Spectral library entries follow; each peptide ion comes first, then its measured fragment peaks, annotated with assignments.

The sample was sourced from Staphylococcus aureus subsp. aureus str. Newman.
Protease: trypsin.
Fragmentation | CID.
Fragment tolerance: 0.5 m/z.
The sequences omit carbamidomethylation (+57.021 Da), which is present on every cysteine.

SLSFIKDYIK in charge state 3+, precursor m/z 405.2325
-----
peak_mz = 173.14 intensity = 12 annotation = a2
peak_mz = 201.13 intensity = 5 annotation = b2
peak_mz = 218.18 intensity = 2
peak_mz = 251.06 intensity = 1
peak_mz = 372.02 intensity = 2
peak_mz = 377.17 intensity = 2
peak_mz = 387.15 intensity = 5
peak_mz = 388.41 intensity = 1
peak_mz = 393.49 intensity = 1
peak_mz = 396.06 intensity = 3
peak_mz = 399.19 intensity = 4
peak_mz = 423.44 intensity = 1
peak_mz = 459.68 intensity = 1
peak_mz = 463.99 intensity = 2
peak_mz = 498.28 intensity = 4
peak_mz = 499.22 intensity = 1
peak_mz = 507.42 intensity = 100 annotation = y8^2+
peak_mz = 508.40 intensity = 1
peak_mz = 515.98 intensity = 2
peak_mz = 538.42 intensity = 1
peak_mz = 546.92 intensity = 2
peak_mz = 555.02 intensity = 4 annotation = y9-H2O^2+
peak_mz = 557.53 intensity = 6
peak_mz = 564.06 intensity = 5 annotation = y9^2+
peak_mz = 569.07 intensity = 1
-----
Reliability: secure, 99%

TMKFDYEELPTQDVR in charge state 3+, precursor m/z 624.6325
-----
peak_mz = 274.17 intensity = 9 annotation = y2
peak_mz = 349.24 intensity = 10
peak_mz = 358.23 intensity = 23 annotation = y6^2+
peak_mz = 361.28 intensity = 6 annotation = b3
peak_mz = 405.82 intensity = 6 annotation = y7-H2O^2+
peak_mz = 414.93 intensity = 10 annotation = y7^2+
peak_mz = 442.20 intensity = 5
peak_mz = 458.35 intensity = 4 annotation = b7^2+
peak_mz = 517.31 intensity = 5 annotation = y4
peak_mz = 522.93 intensity = 28 annotation = b8^2+
peak_mz = 547.63 intensity = 5
peak_mz = 556.64 intensity = 4
peak_mz = 565.36 intensity = 16
peak_mz = 570.60 intensity = 11 annotation = b9-H2O^2+
peak_mz = 579.42 intensity = 57 annotation = b9^2+
peak_mz = 588.62 intensity = 4
peak_mz = 601.26 intensity = 4
peak_mz = 603.50 intensity = 6
peak_mz = 606.70 intensity = 8
peak_mz = 607.65 intensity = 7
peak_mz = 611.35 intensity = 3
peak_mz = 612.96 intensity = 11
peak_mz = 615.75 intensity = 9
peak_mz = 618.43 intensity = 4 annotation = y5
peak_mz = 697.40 intensity = 15 annotation = y6-H2O
peak_mz = 698.40 intensity = 4
peak_mz = 715.47 intensity = 100 annotation = y6
peak_mz = 716.45 intensity = 19 annotation = y6 isotope
peak_mz = 742.57 intensity = 4 annotation = b12^2+
peak_mz = 784.79 intensity = 4
peak_mz = 791.10 intensity = 8 annotation = b13-H2O^2+
peak_mz = 797.32 intensity = 7
peak_mz = 800.34 intensity = 7
peak_mz = 812.61 intensity = 4
peak_mz = 849.54 intensity = 5 annotation = b14^2+
peak_mz = 915.46 intensity = 5 annotation = b7
peak_mz = 1044.58 intensity = 27 annotation = b8
peak_mz = 1045.51 intensity = 11 annotation = b8 isotope
peak_mz = 1157.61 intensity = 25 annotation = b9
peak_mz = 1158.64 intensity = 8 annotation = b9 isotope
-----
Reliability: secure, 99%

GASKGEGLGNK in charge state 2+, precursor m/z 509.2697
-----
peak_mz = 216.07 intensity = 12 annotation = b3
peak_mz = 318.15 intensity = 7 annotation = y3
peak_mz = 326.14 intensity = 5 annotation = b4-H2O
peak_mz = 381.27 intensity = 6
peak_mz = 401.56 intensity = 13
peak_mz = 402.20 intensity = 8 annotation = y8^2+
peak_mz = 427.51 intensity = 9
peak_mz = 436.21 intensity = 16 annotation = b10^2+ or y9-H2O^2+
peak_mz = 436.99 intensity = 6
peak_mz = 445.38 intensity = 69 annotation = y9^2+
peak_mz = 451.22 intensity = 7
peak_mz = 459.52 intensity = 6
peak_mz = 464.52 intensity = 10
peak_mz = 465.45 intensity = 5
peak_mz = 468.13 intensity = 8
peak_mz = 473.39 intensity = 10
peak_mz = 474.37 intensity = 6
peak_mz = 477.51 intensity = 8
peak_mz = 479.84 intensity = 6
peak_mz = 481.19 intensity = 9 annotation = y10^2+
peak_mz = 482.55 intensity = 6
peak_mz = 488.30 intensity = 20 annotation = y5
peak_mz = 489.31 intensity = 6 annotation = y5 isotope
peak_mz = 491.43 intensity = 100
peak_mz = 492.27 intensity = 22
peak_mz = 494.06 intensity = 13
peak_mz = 494.99 intensity = 9
peak_mz = 500.11 intensity = 72 annotation = precursor-H2O^2+
peak_mz = 500.81 intensity = 34
peak_mz = 530.29 intensity = 9 annotation = b6
peak_mz = 617.38 intensity = 5 annotation = y6
peak_mz = 674.34 intensity = 85 annotation = y7
peak_mz = 675.47 intensity = 14 annotation = y7 isotope
peak_mz = 682.51 intensity = 5 annotation = b8-H2O
peak_mz = 700.40 intensity = 6 annotation = b8
peak_mz = 757.46 intensity = 5 annotation = b9
peak_mz = 802.63 intensity = 7 annotation = y8
peak_mz = 871.56 intensity = 12 annotation = b10
peak_mz = 872.58 intensity = 13 annotation = y9-NH3
peak_mz = 889.56 intensity = 15 annotation = y9
-----
Reliability: secure, 99%